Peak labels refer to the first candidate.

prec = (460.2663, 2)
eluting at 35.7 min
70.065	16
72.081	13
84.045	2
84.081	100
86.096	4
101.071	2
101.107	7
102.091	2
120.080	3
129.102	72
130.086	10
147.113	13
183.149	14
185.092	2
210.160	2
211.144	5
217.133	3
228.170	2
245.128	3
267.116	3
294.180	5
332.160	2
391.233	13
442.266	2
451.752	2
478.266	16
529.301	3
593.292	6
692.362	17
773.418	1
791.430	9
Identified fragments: 147.113 = y1 +K; 294.180 = y2 +F; 391.233 = y3 +P; 478.266 = y4 +S; 593.292 = y5 +D; 692.362 = y6 +V; 791.430 = y7 +V; 228.170 = b2 +KV; 442.266 = b4 +VD; 529.301 = b5 +S; 773.418 = b7 +PF; 129.102 = y1-H2O; 130.086 = y1-NH3; 210.160 = b2-H2O; 211.144 = b2-NH3; 101.107 = a1; 451.752 = precursor-NH3(2+); 185.092 = int. SP; 217.133 = int. PF-CO; 245.128 = int. PF; 332.160 = int. SPF; 70.065 = Imm-P; 72.081 = Imm-V; 84.081 = Imm-K-NH3; 120.080 = Imm-F
Best match: KVVDSPFK (prob. 0.99)
Molecular formula: C43H70N10O12; Mass error: +0.6 ppm; Intensity explained: 92%; Bonds covered: 7 of 7; Species: Helicobacter pylori; Residues whose order the peaks leave open: none

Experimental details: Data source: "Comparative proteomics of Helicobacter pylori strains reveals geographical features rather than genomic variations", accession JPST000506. Sample details: organism: Helicobacter pylori. The digestion used trypsin.